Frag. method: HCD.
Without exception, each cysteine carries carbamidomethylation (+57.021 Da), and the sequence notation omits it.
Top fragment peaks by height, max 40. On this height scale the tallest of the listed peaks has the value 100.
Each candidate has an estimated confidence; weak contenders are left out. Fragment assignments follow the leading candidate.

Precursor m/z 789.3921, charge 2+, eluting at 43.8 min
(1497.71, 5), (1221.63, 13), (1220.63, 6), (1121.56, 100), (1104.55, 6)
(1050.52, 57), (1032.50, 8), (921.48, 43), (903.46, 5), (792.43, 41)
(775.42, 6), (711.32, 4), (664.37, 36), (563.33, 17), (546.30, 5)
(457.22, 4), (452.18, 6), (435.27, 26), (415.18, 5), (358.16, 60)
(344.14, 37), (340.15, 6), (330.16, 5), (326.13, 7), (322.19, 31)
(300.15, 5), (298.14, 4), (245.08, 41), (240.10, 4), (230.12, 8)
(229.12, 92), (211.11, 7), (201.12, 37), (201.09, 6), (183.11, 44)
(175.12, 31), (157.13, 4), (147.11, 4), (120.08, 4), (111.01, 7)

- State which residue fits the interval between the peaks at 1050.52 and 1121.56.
  Subtraction gives 71.04, which matches the residue mass of alanine (A) (71.04).

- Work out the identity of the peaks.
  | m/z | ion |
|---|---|
| 175.12 | y1 +R |
| 322.19 | y2 +F |
| 435.27 | y3 +L |
| 563.33 | y4 +Q |
| 664.37 | y5 +T |
| 792.43 | y6 +Q |
| 921.48 | y7 +E |
| 1050.52 | y8 +E |
| 1121.56 | y9 +A |
| 1220.63 | y10 +V |
| 229.12 | b2 +LD |
| 358.16 | b3 +E |
| 546.30 | y4-NH3 |
| 903.46 | y7-H2O |
| 1032.50 | y8-H2O |
| 211.11 | b2-H2O |
| 340.15 | b3-H2O |
| 201.12 | a2 |
| 330.16 | a3 |
| 201.09 | internal-AE |
| 245.08 | internal-DE |
| 300.15 | internal-EVA |
| 326.13 | internal-DEV-H2O |
| 344.14 | internal-DEV |
| 415.18 | internal-DEVA |
| 120.08 | imm F |

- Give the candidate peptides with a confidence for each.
  LDEVAEEQTQLFR
Posterior probability: 0.99
Competing matches: none found